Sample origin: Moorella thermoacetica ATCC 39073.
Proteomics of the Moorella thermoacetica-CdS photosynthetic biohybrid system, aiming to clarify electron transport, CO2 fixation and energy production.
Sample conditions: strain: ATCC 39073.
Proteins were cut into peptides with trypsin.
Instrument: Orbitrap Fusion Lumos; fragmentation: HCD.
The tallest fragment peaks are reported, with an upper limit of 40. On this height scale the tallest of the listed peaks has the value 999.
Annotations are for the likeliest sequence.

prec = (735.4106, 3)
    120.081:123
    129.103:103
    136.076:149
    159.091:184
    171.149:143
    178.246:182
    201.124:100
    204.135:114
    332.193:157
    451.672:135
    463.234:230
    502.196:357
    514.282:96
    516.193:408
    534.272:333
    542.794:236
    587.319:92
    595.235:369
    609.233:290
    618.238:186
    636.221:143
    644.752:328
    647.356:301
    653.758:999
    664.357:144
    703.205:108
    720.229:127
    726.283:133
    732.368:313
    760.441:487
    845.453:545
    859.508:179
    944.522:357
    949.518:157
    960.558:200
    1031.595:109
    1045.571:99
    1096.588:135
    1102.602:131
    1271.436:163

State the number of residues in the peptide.
The peptide has 24 residues.

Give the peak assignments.
y2 +GK 204.135; y4 +GA 332.193; y5 +M 463.234; y6 +A 534.272; y7 +L 647.356; y8 +I 760.441; y9 +V 859.508; y10 +T 960.558; y11 +A 1031.595; b8 732.368; b9 +I 845.453; b10 +V 944.522; b11 +T 1045.571; b12 +G 1102.602; b13++ +A 587.319; y1-H2O 129.103; b11-H2O++ 514.282; b12-H2O++ 542.794; b15-H2O++ 664.357; internal VT 201.124; immonium F 120.081

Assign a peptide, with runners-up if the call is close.
KGVFAGGDIVTGAATVILAMGAGK, very high, 99%